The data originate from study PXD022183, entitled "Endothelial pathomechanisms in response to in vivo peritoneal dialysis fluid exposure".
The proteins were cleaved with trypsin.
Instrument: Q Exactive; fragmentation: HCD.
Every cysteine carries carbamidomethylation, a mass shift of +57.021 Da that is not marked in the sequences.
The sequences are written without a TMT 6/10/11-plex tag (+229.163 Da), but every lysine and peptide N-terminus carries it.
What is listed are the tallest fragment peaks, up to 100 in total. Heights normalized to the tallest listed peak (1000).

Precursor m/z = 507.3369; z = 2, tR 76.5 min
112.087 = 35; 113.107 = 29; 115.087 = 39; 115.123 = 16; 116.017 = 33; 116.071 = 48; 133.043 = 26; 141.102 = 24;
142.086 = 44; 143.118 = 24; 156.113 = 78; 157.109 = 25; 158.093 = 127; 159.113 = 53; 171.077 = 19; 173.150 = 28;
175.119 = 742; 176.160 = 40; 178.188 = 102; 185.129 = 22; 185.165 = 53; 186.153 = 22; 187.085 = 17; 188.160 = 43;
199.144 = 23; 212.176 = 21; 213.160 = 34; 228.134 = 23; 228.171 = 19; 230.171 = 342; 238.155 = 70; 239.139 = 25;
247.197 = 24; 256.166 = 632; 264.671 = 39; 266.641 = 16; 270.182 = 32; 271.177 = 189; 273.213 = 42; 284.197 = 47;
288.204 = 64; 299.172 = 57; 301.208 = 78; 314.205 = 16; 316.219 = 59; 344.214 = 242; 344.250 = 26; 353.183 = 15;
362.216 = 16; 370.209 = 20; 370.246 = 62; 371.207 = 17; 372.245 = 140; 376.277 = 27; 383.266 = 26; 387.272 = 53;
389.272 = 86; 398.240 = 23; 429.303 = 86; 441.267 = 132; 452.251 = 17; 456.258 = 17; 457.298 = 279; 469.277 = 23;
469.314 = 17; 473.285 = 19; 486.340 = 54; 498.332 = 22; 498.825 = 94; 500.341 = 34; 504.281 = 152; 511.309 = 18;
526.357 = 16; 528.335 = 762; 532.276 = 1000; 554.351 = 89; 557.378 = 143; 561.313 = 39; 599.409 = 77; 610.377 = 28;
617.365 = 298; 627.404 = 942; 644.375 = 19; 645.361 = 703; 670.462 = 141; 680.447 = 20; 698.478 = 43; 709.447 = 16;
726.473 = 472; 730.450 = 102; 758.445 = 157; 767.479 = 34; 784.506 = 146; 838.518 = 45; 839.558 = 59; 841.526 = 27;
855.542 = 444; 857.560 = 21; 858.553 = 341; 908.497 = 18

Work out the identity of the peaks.
112.087 -> Imm-R-NH3, 157.109 -> y1-H2O, 158.093 -> y1-NH3, 175.119 -> y1, 185.129 -> internal-LA, 185.165 -> internal-VL-CO, 199.144 -> internal-VV, 213.160 -> internal-VL, 230.171 -> whole tag, 270.182 -> internal-AVV, 271.177 -> y2-NH3, 284.197 -> internal-LAV, 288.204 -> y2, 316.219 -> a1, 344.214 -> b1, 370.246 -> y3-NH3, 383.266 -> internal-LAVV, 387.272 -> y3, 429.303 -> a2, 457.298 -> b2, 469.314 -> y4-NH3, 486.340 -> y4, 498.332 -> parent-H2O^2, 498.825 -> parent-NH3^2, 500.341 -> a3, 511.309 -> b3-NH3, 528.335 -> b3, 557.378 -> y5, 599.409 -> a4, 610.377 -> b4-NH3, 627.404 -> b4, 670.462 -> y6, 698.478 -> a5, 709.447 -> b5-NH3, 726.473 -> b5, 839.558 -> b6

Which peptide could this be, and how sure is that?
#1 NLAVVLR	near certain

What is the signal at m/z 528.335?
The peak at m/z 528.335 is b3: the first 3 residues (NLA), charge 1+.